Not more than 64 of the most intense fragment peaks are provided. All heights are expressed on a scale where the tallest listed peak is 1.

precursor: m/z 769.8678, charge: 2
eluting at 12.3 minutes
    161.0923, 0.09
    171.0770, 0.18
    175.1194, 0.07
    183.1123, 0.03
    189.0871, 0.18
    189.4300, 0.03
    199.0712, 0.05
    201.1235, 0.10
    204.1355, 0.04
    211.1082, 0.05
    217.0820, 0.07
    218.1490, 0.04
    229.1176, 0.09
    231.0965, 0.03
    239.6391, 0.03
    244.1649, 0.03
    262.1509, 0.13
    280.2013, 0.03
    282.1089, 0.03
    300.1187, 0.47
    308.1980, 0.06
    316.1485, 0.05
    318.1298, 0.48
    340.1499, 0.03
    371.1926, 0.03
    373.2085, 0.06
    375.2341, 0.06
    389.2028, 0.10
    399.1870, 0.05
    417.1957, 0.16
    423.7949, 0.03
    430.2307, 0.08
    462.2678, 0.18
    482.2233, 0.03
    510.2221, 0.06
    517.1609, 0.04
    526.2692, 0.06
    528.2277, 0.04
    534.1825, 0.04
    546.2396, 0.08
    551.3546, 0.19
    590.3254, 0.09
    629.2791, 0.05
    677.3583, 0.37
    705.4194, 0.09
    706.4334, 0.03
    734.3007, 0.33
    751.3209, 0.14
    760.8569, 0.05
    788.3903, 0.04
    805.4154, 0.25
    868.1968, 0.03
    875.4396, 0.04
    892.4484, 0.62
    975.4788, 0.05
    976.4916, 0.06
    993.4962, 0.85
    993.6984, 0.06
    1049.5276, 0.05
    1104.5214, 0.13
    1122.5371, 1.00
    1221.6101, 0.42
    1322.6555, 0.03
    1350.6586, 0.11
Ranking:
1) TSEVETSQSQSLSR [99%]
Modified residues: none
Monoisotopic mass: 1537.7220 Da
Matched intensity: 79%
Order taken from the database: T1-S2
Annotated peaks: {"a2": 161.09, "b2-H2O": 171.08, "y1": 175.12, "SL-H2O internal": 183.11, "b2": 189.09, "SE-H2O internal": 199.07, "SL internal": 201.12, "EV-H2O internal": 211.11, "SE internal": 217.08, "EV internal": 229.12, "ET internal": 231.10, "y2": 262.15, "b3-H2O": 300.12, "SEV internal": 316.15, "b3": 318.13, "y3": 375.23, "a4": 389.20, "b4-H2O": 399.19, "b4": 417.20, "y4": 462.27, "b5-H2O": 528.23, "b5": 546.24, "y5": 590.33, "b6-H2O": 629.28, "y6": 677.36, "precursor-H2O++": 760.86, "y7-NH3": 788.39, "y7": 805.42, "y8": 892.45, "y9-H2O": 975.48, "y9": 993.50, "y10-H2O": 1104.52, "y10": 1122.54, "y11": 1221.61, "y12": 1350.66}

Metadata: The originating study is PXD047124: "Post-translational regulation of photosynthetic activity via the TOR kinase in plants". The sample was obtained from Nicotiana benthamiana. Sample conditions: material: leaf; treatment: biotin labelling; extract: streptavidin enrichment of biotinylated proteins. enzyme=trypsin. Instrument: Q Exactive, HCD.